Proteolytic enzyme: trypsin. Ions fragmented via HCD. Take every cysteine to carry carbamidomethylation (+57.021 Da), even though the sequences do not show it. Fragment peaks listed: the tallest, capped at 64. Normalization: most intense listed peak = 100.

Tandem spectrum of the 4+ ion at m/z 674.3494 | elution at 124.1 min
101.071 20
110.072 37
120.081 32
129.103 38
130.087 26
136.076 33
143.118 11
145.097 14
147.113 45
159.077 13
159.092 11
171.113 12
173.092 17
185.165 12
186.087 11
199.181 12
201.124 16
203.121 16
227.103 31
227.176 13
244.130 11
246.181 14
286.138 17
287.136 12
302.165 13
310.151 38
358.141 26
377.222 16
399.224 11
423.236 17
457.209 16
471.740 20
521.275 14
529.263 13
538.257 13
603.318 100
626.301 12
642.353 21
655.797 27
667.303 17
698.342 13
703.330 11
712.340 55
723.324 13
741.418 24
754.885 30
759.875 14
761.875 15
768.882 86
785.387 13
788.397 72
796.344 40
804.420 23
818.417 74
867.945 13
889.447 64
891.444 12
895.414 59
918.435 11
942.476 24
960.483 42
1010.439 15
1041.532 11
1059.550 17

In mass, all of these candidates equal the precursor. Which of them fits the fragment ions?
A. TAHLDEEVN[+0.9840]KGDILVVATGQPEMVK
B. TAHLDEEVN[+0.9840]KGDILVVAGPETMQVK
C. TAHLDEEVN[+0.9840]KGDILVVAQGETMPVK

A, peptide TAHLDEEVN[+0.9840]KGDILVVATGQPEMVK.

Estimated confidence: 99%
Explained peaks: Q immonium (101.07), H immonium (110.07), y1-18 (129.10), y1-17 (130.09), VA-28 internal (143.12), a2 (145.10), y1 (147.11), TG internal (159.08), VA internal (171.11), b2 (173.09), GQ internal (186.09), IL-28 internal (199.18), PE internal (227.10), IL internal (227.18), N[+0.9840]K internal (244.13), y2 (246.18), GDI internal (286.14), TGQ internal (287.14), y5^2+ (302.17), b3 (310.15), PEM internal (358.14), y3 (377.22), GDIL internal (399.22), b4 (423.24), PEMV internal (457.21), y9-18^2+ (471.74), y10-18^2+ (521.28), b5 (538.26), y5 (603.32), b12^2+ (655.80), b6 (667.30), b13-18^2+ (703.33), b13^2+ (712.34), b14-18^2+ (759.88), b14^2+ (768.88), y7 (788.40), b7 (796.34), b15^2+ (818.42), b16^2+ (867.95), y8 (889.45), b8 (895.41), y9-18 (942.48), y9 (960.48), b9 (1010.44), y10-18 (1041.53), y10 (1059.55)